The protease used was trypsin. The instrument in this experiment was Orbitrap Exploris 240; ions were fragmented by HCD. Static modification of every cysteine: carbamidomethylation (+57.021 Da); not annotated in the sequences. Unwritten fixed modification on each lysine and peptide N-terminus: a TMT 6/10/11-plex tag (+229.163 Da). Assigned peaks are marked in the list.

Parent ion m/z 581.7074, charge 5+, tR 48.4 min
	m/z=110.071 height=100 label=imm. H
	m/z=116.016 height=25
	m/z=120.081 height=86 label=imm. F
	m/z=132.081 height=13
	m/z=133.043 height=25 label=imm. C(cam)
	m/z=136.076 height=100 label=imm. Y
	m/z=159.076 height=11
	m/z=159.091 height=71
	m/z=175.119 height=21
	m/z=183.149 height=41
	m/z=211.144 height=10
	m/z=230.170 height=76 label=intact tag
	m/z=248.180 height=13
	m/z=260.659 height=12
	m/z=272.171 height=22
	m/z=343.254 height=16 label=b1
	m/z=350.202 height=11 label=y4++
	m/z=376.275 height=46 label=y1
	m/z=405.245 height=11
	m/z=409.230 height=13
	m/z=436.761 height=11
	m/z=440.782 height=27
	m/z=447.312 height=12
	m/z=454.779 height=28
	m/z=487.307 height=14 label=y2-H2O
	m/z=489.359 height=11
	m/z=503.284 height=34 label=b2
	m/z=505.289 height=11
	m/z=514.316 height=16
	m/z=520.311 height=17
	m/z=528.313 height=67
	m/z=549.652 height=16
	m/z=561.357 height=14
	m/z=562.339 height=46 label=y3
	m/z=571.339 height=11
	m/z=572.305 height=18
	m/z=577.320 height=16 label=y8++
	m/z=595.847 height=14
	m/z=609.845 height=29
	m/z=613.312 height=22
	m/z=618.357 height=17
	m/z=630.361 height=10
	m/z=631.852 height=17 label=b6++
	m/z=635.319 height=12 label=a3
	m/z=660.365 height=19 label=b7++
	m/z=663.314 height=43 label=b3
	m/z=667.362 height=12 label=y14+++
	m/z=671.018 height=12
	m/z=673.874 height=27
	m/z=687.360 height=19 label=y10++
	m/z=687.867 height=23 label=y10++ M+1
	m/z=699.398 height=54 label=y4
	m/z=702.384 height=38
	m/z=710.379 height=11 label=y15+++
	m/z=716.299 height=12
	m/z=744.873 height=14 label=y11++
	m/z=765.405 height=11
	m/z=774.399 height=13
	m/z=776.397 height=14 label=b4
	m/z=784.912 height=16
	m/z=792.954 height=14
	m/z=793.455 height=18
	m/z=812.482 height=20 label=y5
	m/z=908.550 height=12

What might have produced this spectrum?
LCCLEKGPN[+0.9840]GYGFHLHGEK
Estimated confidence: confident